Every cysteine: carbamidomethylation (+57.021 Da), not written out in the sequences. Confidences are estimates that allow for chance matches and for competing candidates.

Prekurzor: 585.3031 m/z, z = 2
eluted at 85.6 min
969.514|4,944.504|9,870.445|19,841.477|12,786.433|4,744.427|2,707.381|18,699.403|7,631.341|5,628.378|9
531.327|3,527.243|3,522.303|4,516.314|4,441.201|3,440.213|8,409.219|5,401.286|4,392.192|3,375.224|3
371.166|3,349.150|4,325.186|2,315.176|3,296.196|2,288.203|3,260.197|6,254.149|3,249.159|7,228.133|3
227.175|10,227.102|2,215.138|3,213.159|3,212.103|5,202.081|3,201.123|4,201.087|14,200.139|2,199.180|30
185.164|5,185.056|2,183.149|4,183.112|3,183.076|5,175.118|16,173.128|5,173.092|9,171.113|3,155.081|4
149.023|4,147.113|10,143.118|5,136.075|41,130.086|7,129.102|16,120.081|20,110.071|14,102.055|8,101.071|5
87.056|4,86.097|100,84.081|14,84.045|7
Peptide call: EAVYGQIFSR
Conf.: very high
Calculated monoisotopic mass: 1168.5877 Da | Bonds covered: 6 of 9 | Protein match: Protein MEMO1 (A0A3Q0KTB5) | Position in protein: 165-174 | Organism: Schistosoma mansoni | Neutral mass: 1168.592 Da | Order taken from the database: E1-A2, G5-Q6, F8-S9
Peak annotations:
immonium E-H2O: 84.045
immonium L/I: 86.097
immonium Q: 101.071
a(1): 102.055
immonium F: 120.081
immonium Y: 136.075
int. AV-CO: 143.118
int. AV: 171.113
a(2): 173.092
y(1): 175.118
b(2)-H2O: 183.076
b(2): 201.087
int. YGQ: 349.150
y(3)-NH3: 392.192
y(3): 409.219
y(4): 522.303
y(6): 707.381
y(7): 870.445
y(8): 969.514
Likely co-fragmented peptide: LLSASPNLDLK/2 at m/z 585.84, with y(1) 147.113, b(2) 227.175, y(2) 260.197, y(3) 375.224, y(6) 699.403, y(7) 786.433, y(9) 944.504

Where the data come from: Sampled organism(s): Schistosoma mansoni. The sample: material: male head; time: adult, 45 days after mouse infection; sex: male. The protein sample was treated with trypsin for digestion.